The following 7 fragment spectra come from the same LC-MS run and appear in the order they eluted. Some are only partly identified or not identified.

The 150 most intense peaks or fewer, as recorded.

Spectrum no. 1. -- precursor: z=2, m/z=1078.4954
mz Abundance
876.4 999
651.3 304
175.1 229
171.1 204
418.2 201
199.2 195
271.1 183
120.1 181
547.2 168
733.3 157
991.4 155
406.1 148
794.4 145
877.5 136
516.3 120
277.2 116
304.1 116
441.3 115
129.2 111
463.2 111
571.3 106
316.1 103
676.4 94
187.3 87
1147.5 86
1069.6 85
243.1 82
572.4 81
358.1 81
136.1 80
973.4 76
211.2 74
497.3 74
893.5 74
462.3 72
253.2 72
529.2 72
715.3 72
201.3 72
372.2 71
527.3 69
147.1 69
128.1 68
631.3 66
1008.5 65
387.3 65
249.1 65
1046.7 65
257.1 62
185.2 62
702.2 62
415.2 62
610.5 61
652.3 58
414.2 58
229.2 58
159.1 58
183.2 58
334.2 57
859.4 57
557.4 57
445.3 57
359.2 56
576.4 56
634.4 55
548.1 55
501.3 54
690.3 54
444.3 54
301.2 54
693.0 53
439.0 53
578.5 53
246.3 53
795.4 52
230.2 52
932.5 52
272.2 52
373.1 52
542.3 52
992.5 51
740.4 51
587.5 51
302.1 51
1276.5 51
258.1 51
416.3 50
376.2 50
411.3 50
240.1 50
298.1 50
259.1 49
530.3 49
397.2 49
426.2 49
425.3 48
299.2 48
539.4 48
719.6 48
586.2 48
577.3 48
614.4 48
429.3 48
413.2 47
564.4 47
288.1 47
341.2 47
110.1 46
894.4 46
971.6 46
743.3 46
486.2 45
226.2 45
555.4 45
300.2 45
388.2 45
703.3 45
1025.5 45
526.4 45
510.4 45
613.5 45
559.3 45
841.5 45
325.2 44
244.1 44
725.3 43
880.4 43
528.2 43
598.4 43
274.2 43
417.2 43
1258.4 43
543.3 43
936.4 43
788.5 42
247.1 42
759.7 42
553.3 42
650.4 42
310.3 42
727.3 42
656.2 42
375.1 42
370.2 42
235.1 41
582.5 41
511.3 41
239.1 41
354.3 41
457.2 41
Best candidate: [Acetyl]-LDFEEGFEGVDPQPLHER (prob. 85%)
Calculated monoisotopic mass: 2154.9858 Da; Intensity explained: 34%
Ions assigned:
- 175.1: y1
- 304.1: y2
- 441.3: y3
- 651.3: y5
- 876.4: y7
- 991.4: y8
- 1276.5: y11
- 271.1: b2
- 418.2: b3
- 547.2: b4
- 676.4: b5
- 733.3: b6
- 880.4: b7
- 529.2: b4-H2O
- 715.3: b6-H2O
- 128.1: a1
- 243.1: a2
- 1147.5: y10 or b10-H2O
- 1069.6: parent-H2O++
- 110.1: H immonium
- 120.1: F immonium
- 548.1: b4 isotope
- 652.3: y5 isotope
- 877.5: y7 isotope
- 992.5: y8 isotope

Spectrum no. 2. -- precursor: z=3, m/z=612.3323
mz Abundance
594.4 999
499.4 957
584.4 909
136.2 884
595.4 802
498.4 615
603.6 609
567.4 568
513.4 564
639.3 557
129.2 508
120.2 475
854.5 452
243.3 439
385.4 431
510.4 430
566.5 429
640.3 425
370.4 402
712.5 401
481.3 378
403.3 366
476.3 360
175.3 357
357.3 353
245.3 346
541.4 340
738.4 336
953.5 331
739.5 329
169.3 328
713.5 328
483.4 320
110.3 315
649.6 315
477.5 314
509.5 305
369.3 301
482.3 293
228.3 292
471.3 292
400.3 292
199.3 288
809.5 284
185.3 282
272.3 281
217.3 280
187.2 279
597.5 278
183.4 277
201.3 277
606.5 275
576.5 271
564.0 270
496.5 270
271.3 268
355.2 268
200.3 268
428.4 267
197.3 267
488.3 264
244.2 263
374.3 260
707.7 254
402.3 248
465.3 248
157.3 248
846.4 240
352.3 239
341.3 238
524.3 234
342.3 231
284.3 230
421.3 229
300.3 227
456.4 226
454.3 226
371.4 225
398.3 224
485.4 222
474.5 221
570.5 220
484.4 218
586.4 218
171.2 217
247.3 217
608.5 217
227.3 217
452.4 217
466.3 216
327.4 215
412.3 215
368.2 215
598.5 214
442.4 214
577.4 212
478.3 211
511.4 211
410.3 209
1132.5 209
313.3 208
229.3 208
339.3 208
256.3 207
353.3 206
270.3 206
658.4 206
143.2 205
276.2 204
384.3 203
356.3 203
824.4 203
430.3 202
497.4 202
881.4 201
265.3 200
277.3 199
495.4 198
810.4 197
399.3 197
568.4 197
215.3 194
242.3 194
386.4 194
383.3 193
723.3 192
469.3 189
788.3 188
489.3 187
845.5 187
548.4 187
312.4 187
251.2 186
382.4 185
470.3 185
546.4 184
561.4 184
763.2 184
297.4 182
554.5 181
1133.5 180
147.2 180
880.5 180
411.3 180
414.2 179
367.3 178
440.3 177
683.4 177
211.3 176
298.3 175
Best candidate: AQAAEVAVRTVSDFITR at M+1 (prob. 65%)
Ions assigned:
- 175.3: y1
- 276.2: y2
- 738.4: y6
- 597.5: y10++
- 498.4: y13+++
- 471.3: b5
- 499.4: b10++
- 243.3: a3
- 120.2: F immonium

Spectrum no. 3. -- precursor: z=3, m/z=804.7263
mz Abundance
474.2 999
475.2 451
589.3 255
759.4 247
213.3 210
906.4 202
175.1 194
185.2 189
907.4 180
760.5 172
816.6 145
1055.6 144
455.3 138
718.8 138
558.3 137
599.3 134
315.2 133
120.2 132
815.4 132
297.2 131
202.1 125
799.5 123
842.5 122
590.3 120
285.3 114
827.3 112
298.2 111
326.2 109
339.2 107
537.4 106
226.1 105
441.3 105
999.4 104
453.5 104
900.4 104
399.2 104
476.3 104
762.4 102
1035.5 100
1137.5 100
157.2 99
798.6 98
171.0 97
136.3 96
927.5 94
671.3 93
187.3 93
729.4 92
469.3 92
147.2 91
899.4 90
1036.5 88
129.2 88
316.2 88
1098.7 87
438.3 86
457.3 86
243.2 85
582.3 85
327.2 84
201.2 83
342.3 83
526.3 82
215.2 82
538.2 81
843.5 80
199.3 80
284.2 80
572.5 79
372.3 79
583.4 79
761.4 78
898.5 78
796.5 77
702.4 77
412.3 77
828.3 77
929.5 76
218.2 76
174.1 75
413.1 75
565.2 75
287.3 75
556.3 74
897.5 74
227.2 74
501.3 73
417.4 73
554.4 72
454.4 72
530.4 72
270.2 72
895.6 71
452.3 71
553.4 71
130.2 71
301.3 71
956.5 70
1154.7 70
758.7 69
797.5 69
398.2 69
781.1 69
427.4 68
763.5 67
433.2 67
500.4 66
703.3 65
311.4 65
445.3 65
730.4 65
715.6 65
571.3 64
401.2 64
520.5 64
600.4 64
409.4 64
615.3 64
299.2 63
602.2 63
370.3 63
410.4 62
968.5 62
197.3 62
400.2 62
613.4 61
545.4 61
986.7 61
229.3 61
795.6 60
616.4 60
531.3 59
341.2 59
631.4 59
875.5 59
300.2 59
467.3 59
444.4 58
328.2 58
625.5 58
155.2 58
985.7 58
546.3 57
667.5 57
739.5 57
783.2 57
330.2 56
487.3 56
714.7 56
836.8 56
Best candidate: NSLGNLFSVETLTEM[Oxidation]GIDPAMR at M+1 (prob. 99%)
Calculated monoisotopic mass: 2410.1508 Da; Intensity explained: 24%
Ions assigned:
- 175.1: y1
- 474.2: y4
- 589.3: y5
- 702.4: y6
- 759.4: y7
- 906.4: y8
- 1035.5: y9
- 202.1: b2
- 315.2: b3
- 372.3: b4
- 599.3: b6
- 157.2: y1-H2O
- 729.4: b7-NH3
- 815.4: b8-H2O
- 174.1: a2
- 582.3: b6-NH3 or b11++
- 798.6: parent-H2O+++
- 120.2: F immonium
- 590.3: y5 isotope
- 600.4: b6 isotope

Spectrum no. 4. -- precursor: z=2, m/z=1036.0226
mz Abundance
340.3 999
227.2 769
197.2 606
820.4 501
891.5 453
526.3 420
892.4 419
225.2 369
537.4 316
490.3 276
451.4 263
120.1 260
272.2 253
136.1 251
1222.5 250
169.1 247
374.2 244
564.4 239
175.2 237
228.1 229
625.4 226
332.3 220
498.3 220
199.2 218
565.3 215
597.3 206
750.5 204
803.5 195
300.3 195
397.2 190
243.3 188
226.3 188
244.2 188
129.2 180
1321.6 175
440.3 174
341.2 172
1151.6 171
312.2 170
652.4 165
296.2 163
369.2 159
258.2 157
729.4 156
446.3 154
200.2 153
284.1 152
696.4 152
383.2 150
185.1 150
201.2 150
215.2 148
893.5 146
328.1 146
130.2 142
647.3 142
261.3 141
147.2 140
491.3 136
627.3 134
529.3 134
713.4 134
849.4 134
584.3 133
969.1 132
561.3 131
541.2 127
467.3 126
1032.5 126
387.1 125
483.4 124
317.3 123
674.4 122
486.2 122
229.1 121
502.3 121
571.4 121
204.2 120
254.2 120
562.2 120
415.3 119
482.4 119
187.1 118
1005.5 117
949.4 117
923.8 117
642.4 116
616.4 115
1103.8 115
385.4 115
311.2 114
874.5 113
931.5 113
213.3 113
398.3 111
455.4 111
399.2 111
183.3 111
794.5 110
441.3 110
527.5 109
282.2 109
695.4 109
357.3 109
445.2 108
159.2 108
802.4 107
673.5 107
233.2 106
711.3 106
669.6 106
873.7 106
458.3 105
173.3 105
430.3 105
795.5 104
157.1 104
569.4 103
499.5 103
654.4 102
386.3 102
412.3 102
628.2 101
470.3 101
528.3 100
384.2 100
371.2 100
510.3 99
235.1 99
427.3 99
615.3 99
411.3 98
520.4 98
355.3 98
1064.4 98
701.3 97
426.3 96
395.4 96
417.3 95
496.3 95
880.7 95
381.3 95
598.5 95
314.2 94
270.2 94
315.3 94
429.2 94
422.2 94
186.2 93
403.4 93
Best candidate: [Delta:H(2)C(2)]-VVPELWVASDEPADYNLK (prob. 85%)
Calculated monoisotopic mass: 2070.0310 Da; Intensity explained: 16%; Protein match: Virion structural protein (SPN3US_0141, G5DEN4); Taxon: Salmonella phage
Ions assigned:
- 147.2: y1
- 374.2: y3
- 537.4: y4
- 652.4: y5
- 820.4: y7
- 949.4: y8
- 1151.6: y10
- 1321.6: y12
- 225.2: b2
- 451.4: b4
- 564.4: b5
- 750.5: b6
- 357.3: y3-NH3
- 931.5: y8-H2O
- 197.2: a2
- 136.1: Y immonium

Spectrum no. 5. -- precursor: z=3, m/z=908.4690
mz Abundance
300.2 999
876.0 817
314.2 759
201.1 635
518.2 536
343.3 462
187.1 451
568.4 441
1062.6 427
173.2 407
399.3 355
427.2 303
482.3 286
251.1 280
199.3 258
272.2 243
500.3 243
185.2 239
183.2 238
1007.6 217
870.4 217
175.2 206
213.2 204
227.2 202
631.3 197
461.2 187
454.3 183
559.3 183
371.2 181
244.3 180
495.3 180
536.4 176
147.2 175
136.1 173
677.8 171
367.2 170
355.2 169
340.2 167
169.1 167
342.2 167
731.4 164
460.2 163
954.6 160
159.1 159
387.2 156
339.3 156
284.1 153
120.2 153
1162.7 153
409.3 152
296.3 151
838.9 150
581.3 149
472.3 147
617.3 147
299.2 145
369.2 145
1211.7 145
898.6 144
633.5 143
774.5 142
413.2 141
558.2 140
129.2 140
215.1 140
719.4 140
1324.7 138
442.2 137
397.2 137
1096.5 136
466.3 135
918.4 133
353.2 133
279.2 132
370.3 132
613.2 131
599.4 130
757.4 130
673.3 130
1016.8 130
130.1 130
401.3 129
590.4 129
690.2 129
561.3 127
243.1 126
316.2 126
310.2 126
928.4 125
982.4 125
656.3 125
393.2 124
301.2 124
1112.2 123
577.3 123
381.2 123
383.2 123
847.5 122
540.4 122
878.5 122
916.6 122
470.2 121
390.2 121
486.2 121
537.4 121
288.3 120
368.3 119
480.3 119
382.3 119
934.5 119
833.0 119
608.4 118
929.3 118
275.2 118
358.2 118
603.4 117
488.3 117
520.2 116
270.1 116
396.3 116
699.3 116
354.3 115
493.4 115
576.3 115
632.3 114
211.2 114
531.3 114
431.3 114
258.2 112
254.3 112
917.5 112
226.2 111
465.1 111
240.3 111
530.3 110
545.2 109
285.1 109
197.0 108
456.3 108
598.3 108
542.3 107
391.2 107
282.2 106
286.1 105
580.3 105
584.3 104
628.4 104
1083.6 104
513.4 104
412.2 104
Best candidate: GELVTVSETLQQILDNHNYPQPVK at M+1 (prob. 85%)
Calculated monoisotopic mass: 2721.3974 Da; Intensity explained: 25%
Ions assigned:
- 147.2: y1
- 343.3: y3
- 568.4: y5
- 731.4: y6
- 1096.5: y9
- 1211.7: y10
- 1324.7: y11
- 719.4: y12++
- 847.5: y14++
- 954.6: y16++
- 1062.6: y18++
- 1112.2: y19++
- 1162.7: y20++
- 187.1: b2
- 300.2: b3
- 399.3: b4
- 500.3: b5
- 599.4: b6
- 916.6: b9
- 129.2: y1-H2O
- 454.3: y4-NH3
- 169.1: b2-H2O
- 282.2: b3-H2O
- 381.2: b4-H2O
- 482.3: b5-H2O
- 159.1: a2
- 272.2: a3
- 136.1: Y immonium

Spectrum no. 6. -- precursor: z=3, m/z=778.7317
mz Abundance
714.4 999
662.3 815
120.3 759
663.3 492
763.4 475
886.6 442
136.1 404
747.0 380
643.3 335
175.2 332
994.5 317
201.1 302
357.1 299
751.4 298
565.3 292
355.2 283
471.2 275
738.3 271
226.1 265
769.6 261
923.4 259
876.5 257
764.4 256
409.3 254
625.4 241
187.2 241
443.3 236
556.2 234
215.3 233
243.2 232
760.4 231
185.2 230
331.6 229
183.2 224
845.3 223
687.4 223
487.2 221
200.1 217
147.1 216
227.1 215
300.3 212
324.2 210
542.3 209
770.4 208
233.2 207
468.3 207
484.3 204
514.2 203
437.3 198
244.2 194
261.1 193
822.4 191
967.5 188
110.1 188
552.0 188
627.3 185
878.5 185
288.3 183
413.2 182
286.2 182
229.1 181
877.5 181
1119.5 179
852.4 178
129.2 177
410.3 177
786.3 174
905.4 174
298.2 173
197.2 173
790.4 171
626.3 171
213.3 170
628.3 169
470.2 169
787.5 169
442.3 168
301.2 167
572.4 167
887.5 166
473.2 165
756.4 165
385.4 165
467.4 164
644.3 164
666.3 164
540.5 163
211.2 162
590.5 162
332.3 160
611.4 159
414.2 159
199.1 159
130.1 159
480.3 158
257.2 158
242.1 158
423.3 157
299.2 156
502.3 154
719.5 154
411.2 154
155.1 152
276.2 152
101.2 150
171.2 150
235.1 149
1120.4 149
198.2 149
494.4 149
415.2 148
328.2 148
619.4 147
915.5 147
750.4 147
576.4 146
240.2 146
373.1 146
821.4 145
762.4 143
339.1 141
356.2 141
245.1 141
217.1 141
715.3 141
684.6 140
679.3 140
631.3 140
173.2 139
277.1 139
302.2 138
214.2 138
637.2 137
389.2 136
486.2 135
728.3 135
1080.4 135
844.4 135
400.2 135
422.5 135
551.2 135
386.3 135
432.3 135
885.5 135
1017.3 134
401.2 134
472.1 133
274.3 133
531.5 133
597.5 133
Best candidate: EPDFATLAQQLDQLTPGVFSR at M+1 (prob. 99%)
Calculated monoisotopic mass: 2332.1699 Da; Intensity explained: 18%
Ions assigned:
- 175.2: y1
- 409.3: y3
- 565.3: y5
- 662.3: y6
- 763.4: y7
- 876.5: y8
- 1119.5: y10
- 845.3: b8
- 471.2: b4-H2O
- 643.3: b6-H2O
- 756.4: b7-H2O
- 199.1: a2
- 542.3: b5-H2O or b10-H2O++
- 551.2: b10++ or y10-H2O++
- 120.3: F immonium
- 764.4: y7 isotope
- 877.5: y8 isotope
- 1120.4: y10 isotope

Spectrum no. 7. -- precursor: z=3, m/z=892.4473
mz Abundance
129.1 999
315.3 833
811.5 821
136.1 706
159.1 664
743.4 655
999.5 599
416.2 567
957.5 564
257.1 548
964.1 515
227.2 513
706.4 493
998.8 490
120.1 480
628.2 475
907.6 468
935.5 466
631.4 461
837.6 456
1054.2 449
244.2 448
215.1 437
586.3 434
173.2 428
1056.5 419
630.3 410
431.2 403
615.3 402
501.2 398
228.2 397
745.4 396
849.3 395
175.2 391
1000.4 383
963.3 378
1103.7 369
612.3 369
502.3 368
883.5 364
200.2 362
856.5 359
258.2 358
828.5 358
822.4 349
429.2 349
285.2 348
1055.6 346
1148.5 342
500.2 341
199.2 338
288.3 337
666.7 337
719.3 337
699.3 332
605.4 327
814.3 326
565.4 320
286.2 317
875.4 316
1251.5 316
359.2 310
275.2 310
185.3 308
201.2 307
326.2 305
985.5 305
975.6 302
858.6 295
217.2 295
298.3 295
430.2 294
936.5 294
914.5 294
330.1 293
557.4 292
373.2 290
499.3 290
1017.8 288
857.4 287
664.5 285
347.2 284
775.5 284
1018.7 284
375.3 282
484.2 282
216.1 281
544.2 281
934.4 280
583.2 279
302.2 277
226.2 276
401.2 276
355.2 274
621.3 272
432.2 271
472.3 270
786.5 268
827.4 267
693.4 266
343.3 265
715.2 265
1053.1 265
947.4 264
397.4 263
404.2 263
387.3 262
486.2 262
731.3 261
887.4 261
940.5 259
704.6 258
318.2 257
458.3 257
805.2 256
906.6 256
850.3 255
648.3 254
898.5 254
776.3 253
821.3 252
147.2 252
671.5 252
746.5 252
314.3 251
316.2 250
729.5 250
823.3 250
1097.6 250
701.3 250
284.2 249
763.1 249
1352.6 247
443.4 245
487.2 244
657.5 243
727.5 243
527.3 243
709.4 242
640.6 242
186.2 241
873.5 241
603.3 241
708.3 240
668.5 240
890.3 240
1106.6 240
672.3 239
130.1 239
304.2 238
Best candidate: ATLKPEGQQALDQMYSQLSNLDPK (prob. 90%)
Calculated monoisotopic mass: 2674.3272 Da; Intensity explained: 10%
Ions assigned:
- 147.2: y1
- 244.2: y2
- 359.2: y3
- 472.3: y4
- 586.3: y5
- 786.5: y7
- 914.5: y8
- 173.2: b2
- 640.6: b6
- 129.1: y1-H2O
- 226.2: y2-H2O
- 136.1: Y immonium

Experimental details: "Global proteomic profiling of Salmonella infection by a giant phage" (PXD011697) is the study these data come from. Sample species: Salmonella phage SPN3US. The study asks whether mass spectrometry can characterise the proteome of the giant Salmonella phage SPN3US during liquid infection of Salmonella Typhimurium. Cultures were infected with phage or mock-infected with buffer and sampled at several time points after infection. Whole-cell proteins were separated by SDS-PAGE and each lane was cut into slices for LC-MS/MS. Conditions of this sample: material: cells; medium: M9CA medium with glucose. The proteins underwent trypsin digestion. The mass spectrometer used for acquisition was Orbitrap Fusion Lumos. Low-resolution MS/MS; allow 0.5 m/z on fragment masses.